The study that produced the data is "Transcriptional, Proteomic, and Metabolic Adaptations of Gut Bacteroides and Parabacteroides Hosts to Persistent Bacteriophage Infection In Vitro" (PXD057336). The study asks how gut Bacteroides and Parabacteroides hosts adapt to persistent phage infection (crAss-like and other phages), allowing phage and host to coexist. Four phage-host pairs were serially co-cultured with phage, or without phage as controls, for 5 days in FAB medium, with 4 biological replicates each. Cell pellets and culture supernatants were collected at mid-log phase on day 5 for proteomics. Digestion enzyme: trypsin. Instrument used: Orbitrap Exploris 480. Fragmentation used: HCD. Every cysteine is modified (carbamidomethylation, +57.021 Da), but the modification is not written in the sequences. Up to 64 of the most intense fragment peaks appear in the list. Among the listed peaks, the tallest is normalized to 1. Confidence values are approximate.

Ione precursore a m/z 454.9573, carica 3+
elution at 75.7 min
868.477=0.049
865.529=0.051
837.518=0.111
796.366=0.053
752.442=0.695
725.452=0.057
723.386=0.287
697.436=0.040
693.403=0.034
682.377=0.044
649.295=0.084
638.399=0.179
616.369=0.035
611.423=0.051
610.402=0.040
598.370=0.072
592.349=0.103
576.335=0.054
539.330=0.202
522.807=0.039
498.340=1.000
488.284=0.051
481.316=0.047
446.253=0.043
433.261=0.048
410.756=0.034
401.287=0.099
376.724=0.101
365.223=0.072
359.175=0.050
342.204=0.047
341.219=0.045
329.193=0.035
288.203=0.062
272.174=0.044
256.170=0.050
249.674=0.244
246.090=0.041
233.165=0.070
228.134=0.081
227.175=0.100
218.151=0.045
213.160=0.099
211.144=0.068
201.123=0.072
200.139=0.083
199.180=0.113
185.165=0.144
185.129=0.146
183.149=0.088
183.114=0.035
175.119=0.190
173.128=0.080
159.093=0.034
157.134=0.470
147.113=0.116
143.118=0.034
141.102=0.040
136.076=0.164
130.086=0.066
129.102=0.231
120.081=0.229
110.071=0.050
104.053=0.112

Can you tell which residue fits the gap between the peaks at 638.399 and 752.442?
For a gap of 114.043, the match is asparagine (N), with residue mass 114.043.

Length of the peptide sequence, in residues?
The peptide has 12 residues.

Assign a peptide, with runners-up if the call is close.
TARPLVNIPILR 99%

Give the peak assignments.
y4 (498.340), b7 (752.442), y4(2+) (249.674), b5 (539.330), y1 (175.119), b6 (638.399), int. LV-28 (185.165), int. IL-28 (199.180), b7(2+) (376.724), int. IL (227.175), y3 (401.287), int. LV (213.160), int. PL-28 (183.149), int. NI-28 (200.139), int. NI (228.134), int. PL (211.144), y2 (288.203), y5 (611.423), b8 (865.529), y4-17 (481.316), a6 (610.402), b3 (329.193)

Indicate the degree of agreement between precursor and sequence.
From the calculated m/z, 454.9575, an error of -0.5 ppm follows.